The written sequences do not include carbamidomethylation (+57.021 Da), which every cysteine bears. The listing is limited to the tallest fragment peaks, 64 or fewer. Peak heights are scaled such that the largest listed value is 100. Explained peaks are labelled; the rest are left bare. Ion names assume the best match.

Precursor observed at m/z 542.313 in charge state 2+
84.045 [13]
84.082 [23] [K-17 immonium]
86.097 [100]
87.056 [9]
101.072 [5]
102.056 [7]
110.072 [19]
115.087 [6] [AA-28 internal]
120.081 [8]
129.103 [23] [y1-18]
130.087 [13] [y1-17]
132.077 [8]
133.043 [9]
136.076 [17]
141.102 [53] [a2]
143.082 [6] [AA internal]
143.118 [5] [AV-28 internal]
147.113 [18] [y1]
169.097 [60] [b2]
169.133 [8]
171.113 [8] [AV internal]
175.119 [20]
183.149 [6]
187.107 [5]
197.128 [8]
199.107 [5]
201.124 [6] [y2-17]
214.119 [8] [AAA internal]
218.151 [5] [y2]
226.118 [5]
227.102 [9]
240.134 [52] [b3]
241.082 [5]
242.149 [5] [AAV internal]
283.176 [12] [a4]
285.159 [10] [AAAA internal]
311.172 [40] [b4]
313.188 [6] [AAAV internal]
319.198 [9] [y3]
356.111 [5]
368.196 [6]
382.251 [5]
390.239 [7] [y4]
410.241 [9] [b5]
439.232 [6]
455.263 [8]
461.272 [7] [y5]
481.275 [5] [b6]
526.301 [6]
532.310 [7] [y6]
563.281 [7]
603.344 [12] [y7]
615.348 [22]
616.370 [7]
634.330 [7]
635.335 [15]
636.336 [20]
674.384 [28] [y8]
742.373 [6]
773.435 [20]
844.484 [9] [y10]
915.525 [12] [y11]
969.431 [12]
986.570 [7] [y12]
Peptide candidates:
#1 PAAAVAAAAATAK | confident
Formula: C47H82N14O15; Bonds covered: 12 of 12

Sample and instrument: The sample under study is from Homo sapiens. Sample conditions: material: cell line; strain: HEYA8. MS/MS fragmentation: HCD.